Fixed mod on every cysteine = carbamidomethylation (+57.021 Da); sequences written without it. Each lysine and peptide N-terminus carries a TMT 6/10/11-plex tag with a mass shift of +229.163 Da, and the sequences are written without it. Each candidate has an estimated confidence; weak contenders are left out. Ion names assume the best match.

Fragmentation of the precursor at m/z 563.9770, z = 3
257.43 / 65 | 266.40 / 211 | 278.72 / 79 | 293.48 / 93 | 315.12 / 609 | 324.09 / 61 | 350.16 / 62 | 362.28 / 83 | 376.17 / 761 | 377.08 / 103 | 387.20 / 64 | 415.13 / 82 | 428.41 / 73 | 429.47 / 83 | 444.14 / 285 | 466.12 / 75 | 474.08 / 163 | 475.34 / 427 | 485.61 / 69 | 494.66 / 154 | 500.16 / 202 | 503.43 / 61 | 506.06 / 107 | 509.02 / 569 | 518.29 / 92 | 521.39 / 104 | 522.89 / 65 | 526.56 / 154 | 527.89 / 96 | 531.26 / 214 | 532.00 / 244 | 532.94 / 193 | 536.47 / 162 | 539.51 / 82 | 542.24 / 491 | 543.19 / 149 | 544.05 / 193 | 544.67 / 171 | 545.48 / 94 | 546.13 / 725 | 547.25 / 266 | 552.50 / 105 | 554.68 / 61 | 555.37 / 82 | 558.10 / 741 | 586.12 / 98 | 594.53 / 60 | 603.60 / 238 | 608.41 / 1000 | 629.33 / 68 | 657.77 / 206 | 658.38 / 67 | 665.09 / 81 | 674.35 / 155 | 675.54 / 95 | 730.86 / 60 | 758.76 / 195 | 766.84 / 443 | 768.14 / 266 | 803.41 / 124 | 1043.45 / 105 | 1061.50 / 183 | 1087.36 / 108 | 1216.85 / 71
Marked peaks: {"376.17": "y1 +K", "475.34": "y2 +V", "603.60": "y3 +Q", "674.35": "y4 +A", "803.41": "y5 +E", "1061.50": "y7 +EE", "531.26": "y7(2+)", "629.33": "b3 +RQD", "315.12": "b3(2+)", "444.14": "b5(2+) +EE", "509.02": "b6(2+) +E", "1087.36": "b7 +A", "544.67": "b7(2+)", "608.41": "b8(2+) +Q", "657.77": "b9(2+) +V", "558.10": "precursor-H2O(3+)", "377.08": "y1 M+1"}
Peptide: RQDEEEAQVK
Confidence in the match: almost certain
Mods: only the fixed ones | Formula: C65[13C]8H122N18[15N]2O25 | Monoisotopic mass: 1688.9099 Da | Mass error: -0.4 ppm | Share of listed intensity explained: 47% | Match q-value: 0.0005 | Order not fixed by the main ion series: R1-D3

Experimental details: Derived from Homo sapiens. Sample conditions: strain: SH-SY5Y; material: cell lysate; extract: streptavidin enrichment of probe-labelled proteins. The protease used was trypsin. Instrument used: Orbitrap Fusion Lumos. Fragmentation used: CID. Fragment masses are of low resolution, good to about 0.5 m/z.